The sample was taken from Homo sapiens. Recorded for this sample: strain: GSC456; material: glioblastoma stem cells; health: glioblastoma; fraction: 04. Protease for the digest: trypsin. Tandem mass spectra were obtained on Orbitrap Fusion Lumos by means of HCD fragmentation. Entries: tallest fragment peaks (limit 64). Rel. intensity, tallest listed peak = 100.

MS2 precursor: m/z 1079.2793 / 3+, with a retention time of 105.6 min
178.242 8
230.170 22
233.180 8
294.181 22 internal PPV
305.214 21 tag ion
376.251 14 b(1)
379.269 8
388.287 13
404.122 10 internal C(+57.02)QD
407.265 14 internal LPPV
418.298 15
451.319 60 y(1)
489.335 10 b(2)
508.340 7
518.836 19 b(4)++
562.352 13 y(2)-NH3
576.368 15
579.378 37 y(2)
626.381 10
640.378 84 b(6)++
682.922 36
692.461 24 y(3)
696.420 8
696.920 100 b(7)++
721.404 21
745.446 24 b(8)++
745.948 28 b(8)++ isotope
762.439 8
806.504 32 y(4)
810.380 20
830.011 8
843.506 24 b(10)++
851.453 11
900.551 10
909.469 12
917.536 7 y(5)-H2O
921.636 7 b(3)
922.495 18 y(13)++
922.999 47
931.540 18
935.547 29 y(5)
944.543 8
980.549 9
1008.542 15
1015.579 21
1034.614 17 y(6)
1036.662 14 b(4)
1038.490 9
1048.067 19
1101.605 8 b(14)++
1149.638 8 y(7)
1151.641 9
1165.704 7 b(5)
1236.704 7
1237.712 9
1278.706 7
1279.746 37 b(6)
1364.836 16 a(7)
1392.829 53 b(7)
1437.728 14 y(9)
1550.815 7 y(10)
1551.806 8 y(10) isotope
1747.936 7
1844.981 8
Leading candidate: (+304.21)-ALK(+304.21)DENLPPVIC(+57.02)QDVENLQK(+304.21)
How sure: secure
PTMs: a TMTpro tag on the N-terminus, a TMTpro tag on K3, carbamidomethylation on C12 and a TMTpro tag on K20
Theoretical neutral mass: 3234.8104 Da
Share of listed intensity explained: 65%
Bonds covered: 17 of 19
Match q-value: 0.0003
Protein's organism: Homo sapiens